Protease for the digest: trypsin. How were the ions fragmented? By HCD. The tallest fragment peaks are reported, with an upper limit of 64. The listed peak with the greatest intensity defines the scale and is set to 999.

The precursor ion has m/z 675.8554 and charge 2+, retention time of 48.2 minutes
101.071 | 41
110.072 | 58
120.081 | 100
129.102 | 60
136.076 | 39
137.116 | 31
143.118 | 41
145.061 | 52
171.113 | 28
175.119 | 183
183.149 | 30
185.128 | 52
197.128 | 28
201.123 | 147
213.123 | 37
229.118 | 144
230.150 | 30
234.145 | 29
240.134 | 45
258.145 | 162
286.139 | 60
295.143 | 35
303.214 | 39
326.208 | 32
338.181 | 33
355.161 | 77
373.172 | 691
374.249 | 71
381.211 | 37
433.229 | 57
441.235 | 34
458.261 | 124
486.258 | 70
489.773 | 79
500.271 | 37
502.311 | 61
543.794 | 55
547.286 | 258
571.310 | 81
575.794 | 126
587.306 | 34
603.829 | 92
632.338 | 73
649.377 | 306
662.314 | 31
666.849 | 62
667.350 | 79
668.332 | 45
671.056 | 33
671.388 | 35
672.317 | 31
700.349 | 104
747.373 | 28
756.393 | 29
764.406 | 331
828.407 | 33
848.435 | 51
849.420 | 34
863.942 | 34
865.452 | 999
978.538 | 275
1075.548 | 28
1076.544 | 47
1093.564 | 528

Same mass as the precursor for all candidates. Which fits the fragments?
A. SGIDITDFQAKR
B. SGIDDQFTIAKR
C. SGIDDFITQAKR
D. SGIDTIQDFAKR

Result: A, SGIDITDFQAKR.

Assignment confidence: 99%
Fragment ions: imm(Q) = 101.07, imm(F) = 120.08, internal-GI-CO = 143.12, b(2) = 145.06, internal-GI = 171.11, y(1) = 175.12, internal-ID-CO = 201.12, internal-ID = 229.12, a(3) = 230.15, b(3)-H2O = 240.13, b(3) = 258.15, internal-GID = 286.14, y(2) = 303.21, b(4)-H2O = 355.16, b(4) = 373.17, y(3) = 374.25, y(7) 2+ = 433.23, a(5) = 458.26, b(5) = 486.26, y(8) 2+ = 489.77, y(4) = 502.31, y(9) 2+ = 547.29, b(6) = 587.31, y(10) 2+ = 603.83, y(11) 2+ = 632.34, y(5) = 649.38, p-H2O 2+ = 666.85, p-H2O 2+ isotope = 667.35, y(6)-NH3 = 747.37, y(6) = 764.41, y(7) = 865.45, y(8) = 978.54, y(9)-H2O = 1075.55, y(9)-NH3 = 1076.54, y(9) = 1093.56